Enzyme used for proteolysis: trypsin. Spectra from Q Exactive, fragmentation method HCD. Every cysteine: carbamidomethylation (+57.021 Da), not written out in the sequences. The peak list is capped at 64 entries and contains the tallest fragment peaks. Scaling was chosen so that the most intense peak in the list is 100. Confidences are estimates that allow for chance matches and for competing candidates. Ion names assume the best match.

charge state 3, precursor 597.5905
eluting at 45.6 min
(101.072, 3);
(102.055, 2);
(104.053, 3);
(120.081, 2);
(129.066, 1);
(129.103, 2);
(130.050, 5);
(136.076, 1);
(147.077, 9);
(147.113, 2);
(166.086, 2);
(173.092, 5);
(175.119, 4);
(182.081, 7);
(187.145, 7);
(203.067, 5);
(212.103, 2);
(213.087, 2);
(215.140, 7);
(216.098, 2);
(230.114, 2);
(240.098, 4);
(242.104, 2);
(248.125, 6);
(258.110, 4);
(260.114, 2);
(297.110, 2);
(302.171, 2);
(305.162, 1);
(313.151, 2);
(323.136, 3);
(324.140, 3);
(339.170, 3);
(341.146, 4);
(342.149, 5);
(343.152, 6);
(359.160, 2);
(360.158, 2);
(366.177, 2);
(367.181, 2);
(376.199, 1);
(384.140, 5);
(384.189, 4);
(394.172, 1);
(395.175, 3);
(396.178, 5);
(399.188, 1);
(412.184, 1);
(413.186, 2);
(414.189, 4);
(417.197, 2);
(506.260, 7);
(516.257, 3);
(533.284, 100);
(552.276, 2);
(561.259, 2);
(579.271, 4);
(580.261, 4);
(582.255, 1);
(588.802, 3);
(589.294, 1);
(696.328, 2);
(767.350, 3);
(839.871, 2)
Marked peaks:
147.077  y1
248.125  y2
384.189  b4
552.276  b6
696.328  b8
129.066  y1-H2O
130.050  y1-NH3
230.114  y2-H2O
359.160  y3-NH3
366.177  b4-H2O
101.072  Q immonium
104.053  M immonium
Suggested sequence: APNTPASGANGDGSMSQTQ, fairly confident
PTMs: none
Matched intensity: 14%
Bond coverage: 5 of 18
From protein: Protease 1 (P15636)
Taxon: Achromobacter lyticus
Neutral mass: 1789.750 Da
Peptide ends: one end was not made by the enzyme
Order not shown by the fragments: A1-T4, P5-A6, S7-G8, A9-Q17